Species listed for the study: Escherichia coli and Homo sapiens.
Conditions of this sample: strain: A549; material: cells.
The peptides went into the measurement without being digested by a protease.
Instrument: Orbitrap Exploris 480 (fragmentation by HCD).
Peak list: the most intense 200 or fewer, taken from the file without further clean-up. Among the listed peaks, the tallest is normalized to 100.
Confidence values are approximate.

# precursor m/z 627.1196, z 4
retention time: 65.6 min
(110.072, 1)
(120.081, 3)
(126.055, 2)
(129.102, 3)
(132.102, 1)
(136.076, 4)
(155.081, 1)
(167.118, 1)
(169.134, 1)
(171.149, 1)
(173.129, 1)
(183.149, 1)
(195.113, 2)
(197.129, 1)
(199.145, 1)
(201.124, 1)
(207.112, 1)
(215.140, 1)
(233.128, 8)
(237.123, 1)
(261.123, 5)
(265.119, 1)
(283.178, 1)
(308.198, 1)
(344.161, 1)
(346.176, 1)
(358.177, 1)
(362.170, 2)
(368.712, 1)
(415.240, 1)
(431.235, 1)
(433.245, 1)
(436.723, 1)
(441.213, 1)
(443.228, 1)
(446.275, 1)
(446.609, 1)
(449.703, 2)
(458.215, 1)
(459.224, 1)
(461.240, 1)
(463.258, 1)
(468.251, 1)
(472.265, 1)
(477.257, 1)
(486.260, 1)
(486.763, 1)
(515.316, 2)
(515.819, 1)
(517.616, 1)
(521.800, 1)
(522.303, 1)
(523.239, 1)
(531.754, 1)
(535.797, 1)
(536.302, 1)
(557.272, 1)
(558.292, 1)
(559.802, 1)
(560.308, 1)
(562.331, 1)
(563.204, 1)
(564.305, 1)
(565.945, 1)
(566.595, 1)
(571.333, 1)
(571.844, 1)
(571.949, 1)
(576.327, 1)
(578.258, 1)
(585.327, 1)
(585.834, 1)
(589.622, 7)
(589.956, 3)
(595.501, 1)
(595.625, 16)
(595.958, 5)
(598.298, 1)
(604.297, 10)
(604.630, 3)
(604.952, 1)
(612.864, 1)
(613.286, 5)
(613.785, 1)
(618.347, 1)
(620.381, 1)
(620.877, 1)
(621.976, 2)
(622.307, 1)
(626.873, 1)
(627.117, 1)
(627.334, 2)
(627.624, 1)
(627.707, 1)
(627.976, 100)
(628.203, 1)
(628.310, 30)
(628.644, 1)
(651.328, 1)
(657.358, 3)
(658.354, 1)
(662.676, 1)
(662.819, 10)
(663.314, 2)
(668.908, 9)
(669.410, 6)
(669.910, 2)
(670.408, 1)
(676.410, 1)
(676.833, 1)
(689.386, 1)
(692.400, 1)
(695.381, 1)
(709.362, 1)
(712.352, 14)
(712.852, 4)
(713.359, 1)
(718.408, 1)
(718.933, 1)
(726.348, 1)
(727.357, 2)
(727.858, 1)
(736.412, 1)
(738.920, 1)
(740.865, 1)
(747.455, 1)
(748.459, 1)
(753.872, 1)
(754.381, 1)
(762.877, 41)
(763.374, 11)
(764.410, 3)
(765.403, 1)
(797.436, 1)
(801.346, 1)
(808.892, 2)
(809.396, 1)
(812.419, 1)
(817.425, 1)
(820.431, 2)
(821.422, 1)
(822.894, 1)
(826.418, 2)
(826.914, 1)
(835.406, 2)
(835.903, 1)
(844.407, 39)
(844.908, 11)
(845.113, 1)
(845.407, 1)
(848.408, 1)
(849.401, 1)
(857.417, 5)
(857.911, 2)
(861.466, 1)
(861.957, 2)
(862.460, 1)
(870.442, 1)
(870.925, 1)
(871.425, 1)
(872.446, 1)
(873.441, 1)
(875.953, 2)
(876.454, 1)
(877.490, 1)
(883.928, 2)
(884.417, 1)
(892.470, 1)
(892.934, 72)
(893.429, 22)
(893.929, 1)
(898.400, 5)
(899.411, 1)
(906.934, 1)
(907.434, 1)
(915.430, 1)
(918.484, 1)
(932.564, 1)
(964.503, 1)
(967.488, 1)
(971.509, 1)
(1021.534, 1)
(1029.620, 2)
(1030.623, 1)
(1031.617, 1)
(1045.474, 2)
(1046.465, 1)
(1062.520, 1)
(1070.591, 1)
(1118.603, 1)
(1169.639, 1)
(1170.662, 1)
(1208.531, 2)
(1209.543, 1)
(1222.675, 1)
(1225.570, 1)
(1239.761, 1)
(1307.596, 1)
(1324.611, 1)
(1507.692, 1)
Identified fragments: 120.081 = immonium F; 132.102 = y1; 215.140 = a2; 436.723 = b7^2; 446.275 = y12^3; 446.609 = y12^3 13C; 477.257 = b8-18^2; 486.260 = b8^2; 486.763 = b8^2 13C; 515.316 = y9^2; 515.819 = y9^2 13C; 535.797 = b9^2; 536.302 = b9^2 13C; 576.327 = b10-18^2; 585.327 = b10^2; 585.834 = b10^2 13C; 620.381 = y11^2; 620.877 = y11^2 13C; 627.117 = parent^4; 668.908 = y12^2; 669.410 = y12^2 13C; 669.910 = y12^2 13C2; 670.408 = y12^2 13C3; 676.410 = y5; 726.348 = b6-18; 738.920 = b13^2; 747.455 = y6; 748.459 = y6 13C; 872.446 = b7; 932.564 = y8; 971.509 = b8; 1029.620 = y9; 1030.623 = y9 13C; 1031.617 = y9 13C2; 1070.591 = b9; 1169.639 = b10; 1239.761 = y11
Top hit: ELERESKVVVPPLPGKAFLRQL
Confidence: 0.90
Mods: none | Chemical formula: C115H193N31O31 | Theoretical neutral mass: 2504.4479 Da | Bonds covered: 10 of 21 | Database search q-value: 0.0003 | From protein: Sorting nexin-3 (SNX3, O60493) | Organism: Homo sapiens | Observed mass: 2504.449 Da | Stretches of unproven order: E1-K7, P12-L13, G15-K16, F18-Q21